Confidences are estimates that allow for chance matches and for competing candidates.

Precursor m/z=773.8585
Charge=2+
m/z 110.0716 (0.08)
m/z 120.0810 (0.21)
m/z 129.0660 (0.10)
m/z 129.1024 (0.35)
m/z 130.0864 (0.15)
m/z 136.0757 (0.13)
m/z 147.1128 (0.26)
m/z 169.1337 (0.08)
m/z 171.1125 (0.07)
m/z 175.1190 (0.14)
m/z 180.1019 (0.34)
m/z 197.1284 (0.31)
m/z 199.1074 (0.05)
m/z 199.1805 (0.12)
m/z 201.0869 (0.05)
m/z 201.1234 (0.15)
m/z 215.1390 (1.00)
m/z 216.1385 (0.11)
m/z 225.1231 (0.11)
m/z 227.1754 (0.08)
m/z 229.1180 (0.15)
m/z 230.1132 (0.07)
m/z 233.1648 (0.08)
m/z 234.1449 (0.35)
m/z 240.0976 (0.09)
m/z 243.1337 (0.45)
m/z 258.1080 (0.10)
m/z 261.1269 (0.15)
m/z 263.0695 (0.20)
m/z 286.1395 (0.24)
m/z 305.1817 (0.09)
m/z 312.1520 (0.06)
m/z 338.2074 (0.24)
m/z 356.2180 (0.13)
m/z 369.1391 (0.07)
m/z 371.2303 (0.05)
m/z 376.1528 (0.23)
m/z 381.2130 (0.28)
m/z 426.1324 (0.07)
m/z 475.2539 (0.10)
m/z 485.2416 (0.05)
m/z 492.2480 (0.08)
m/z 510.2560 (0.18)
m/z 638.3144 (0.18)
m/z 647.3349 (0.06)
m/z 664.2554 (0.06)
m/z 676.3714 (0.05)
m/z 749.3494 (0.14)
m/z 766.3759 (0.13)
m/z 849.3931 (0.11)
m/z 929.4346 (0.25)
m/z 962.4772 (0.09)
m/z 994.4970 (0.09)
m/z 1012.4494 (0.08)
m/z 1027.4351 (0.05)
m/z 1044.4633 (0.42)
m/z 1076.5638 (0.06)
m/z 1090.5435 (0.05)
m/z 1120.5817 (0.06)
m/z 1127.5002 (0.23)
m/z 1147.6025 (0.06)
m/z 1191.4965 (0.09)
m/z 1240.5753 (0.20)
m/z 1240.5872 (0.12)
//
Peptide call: EILM[+15.9949]DYQQEFSK
Reliability: 99%
Modified residues: oxidation on M4
Precursor mass error: +0.2 ppm
Intensity explained: 67%
Neutral mass: 1545.702 Da
What each peak is:
| m/z | ion |
|---|---|
| 120.0810 | Imm-F |
| 129.1024 | y1-H2O |
| 130.0864 | y1-NH3 |
| 136.0757 | Imm-Y |
| 147.1128 | y1 |
| 199.1805 | int. IL-CO |
| 215.1390 | a2 |
| 225.1231 | b2-H2O |
| 227.1754 | int. IL |
| 230.1132 | int. QE-CO |
| 234.1449 | y2 |
| 240.0976 | int. QE-H2O |
| 243.1337 | b2 |
| 258.1080 | int. QE |
| 261.1269 | int. LM[+15.9949] |
| 263.0695 | int. M[+15.9949]D |
| 338.2074 | b3-H2O |
| 356.2180 | b3 |
| 376.1528 | int. LM[+15.9949]D |
| 381.2130 | y3 |
| 426.1324 | int. M[+15.9949]DY |
| 485.2416 | b4-H2O |
| 492.2480 | y4-H2O |
| 510.2560 | y4 |
| 638.3144 | y5 |
| 749.3494 | y6-NH3 |
| 766.3759 | y6 |
| 929.4346 | y7 |
| 1027.4351 | y8-NH3 |
| 1044.4633 | y8 |
| 1127.5002 | y9-CH4SO |
| 1191.4965 | y9 |
| 1240.5872 | y10-CH4SO |

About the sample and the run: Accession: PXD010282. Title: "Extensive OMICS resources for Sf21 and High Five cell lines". Species listed for the study: Spodoptera frugiperda and Trichoplusia ni. Experimental condition: strain: Sf21; material: cells; extract: tryptic peptides, high pH reversed-phase prefractionated; method: MaxQuant Andromeda peak list, HCD FTMS. Proteins were digested with trypsin. Multiply charged fragments may be listed at their singly charged m/z, since the data were charge-deconvoluted.